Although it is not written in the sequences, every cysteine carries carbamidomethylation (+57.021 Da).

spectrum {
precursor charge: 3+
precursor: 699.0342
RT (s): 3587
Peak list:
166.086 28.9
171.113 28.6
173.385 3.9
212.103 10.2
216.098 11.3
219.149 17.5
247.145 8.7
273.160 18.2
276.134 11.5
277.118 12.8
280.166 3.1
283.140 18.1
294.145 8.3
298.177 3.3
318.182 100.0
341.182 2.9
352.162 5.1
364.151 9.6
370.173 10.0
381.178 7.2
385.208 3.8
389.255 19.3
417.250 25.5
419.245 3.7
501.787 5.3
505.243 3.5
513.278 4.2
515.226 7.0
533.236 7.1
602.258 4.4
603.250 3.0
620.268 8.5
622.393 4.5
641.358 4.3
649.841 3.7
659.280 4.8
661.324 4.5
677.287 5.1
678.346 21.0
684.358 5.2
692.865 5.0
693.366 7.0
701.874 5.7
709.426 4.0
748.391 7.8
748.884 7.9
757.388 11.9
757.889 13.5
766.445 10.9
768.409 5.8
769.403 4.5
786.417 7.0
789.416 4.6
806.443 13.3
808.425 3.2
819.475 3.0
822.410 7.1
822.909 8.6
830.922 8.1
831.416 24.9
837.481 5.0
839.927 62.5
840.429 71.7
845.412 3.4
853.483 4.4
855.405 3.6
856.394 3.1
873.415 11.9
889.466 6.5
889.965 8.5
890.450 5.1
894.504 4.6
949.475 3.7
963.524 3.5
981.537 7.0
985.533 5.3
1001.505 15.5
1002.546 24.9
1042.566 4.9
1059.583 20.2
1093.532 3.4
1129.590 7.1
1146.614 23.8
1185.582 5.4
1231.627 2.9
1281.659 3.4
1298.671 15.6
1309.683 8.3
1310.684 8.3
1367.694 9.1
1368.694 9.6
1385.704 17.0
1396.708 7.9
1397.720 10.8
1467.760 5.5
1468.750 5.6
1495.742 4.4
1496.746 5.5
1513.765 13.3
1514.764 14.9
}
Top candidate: AVFVPNASYSGPVKPSLSQF [high]
Modifications: none
Monoisotopic mass: 2094.0786 Da
Cleavages seen: 14 of 19
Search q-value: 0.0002
Protein match: Periplasmic oligopeptide-binding protein (oppA, A0A0D8FXN5)
Taxon: Ferrimicrobium acidiphilum
Precursor neutral mass: 2094.081 Da
Specificity: one end was not made by the enzyme
Order not shown by the fragments: A1-V2, P5-N6, P12-V13, P15-L17
Identified fragments:
* 166.086 = y1
* 171.113 = b2
* 212.103 = internal PN
* 216.098 = internal SQ
* 219.149 = internal VF-CO
* 247.145 = internal VF
* 276.134 = y2-H2O
* 277.118 = y2-NH3
* 280.166 = internal PSL-H2O
* 283.140 = internal PNA
* 294.145 = y2
* 298.177 = internal PSL
* 318.182 = b3
* 341.182 = internal SGPV
* 364.151 = y3-NH3
* 370.173 = internal PNAS
* 381.178 = y3
* 385.208 = internal PSLS
* 389.255 = a4
* 417.250 = b4
* 501.787 = y9++
* 533.236 = internal PNASY
* 620.268 = internal PNASYS
* 622.393 = internal PVKPSL
* 661.324 = y6-NH3
* 678.346 = y6
* 693.366 = parent-NH3+++
* 768.409 = b8-H2O
* 786.417 = b8
* 789.416 = y7-NH3
* 806.443 = y7
* 830.922 = y16-H2O++
* 831.416 = y16-NH3++
* 839.927 = y16++
* 840.429 = y16++ isotope
* 889.466 = y17++
* 889.965 = y17++ isotope
* 949.475 = b9
* 985.533 = y9-NH3
* 1042.566 = y10-NH3
* 1059.583 = y10
* 1093.532 = b11
* 1129.590 = y11-NH3
* 1146.614 = y11
* 1309.683 = y12
* 1310.684 = y12 isotope
* 1396.708 = y13
* 1397.720 = y13 isotope
* 1467.760 = y14

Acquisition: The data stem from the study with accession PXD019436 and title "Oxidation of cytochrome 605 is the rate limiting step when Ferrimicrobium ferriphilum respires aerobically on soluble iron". The origin of the sample is Ferrimicrobium acidiphilum DSM 19497. The study asks which respiratory proteins let the acidophilic actinobacterium Ferrimicrobium acidiphilum oxidise extracellular ferrous iron, combining in situ absorbance kinetics on intact cells with genomic and proteomic analysis. For the proteome, a single cell pellet was digested and fractionated offline into 12 fractions, each analysed by LC-MS/MS. Sample details: strain: DSM 19497; material: cells. The peptides result from digestion with trypsin. Setup: Orbitrap Fusion, HCD.